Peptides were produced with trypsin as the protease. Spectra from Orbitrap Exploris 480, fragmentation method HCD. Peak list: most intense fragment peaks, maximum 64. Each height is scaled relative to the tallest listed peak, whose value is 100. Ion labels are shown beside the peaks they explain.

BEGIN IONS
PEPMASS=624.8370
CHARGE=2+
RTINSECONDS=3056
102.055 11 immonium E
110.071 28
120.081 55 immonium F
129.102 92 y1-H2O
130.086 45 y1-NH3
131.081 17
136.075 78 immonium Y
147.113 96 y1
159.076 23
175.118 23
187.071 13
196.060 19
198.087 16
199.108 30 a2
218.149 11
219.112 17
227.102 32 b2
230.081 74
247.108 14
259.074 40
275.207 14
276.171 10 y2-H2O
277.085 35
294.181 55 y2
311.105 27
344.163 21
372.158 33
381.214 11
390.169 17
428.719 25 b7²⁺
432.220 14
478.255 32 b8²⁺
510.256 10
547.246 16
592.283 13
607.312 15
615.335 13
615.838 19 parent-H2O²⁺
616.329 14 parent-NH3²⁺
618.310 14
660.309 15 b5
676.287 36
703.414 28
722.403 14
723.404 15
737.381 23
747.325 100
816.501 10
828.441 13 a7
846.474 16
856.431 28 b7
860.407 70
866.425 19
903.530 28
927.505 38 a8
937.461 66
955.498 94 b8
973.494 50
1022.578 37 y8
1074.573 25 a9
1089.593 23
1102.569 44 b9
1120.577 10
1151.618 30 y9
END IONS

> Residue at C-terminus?
Lysine, symbol K.

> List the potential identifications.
{"PENYRPVVFK": 0.99}

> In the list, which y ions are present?
y1, y2, y8 and y9.

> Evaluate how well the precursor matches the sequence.
Calculated m/z: 624.8404; error: -5.4 ppm.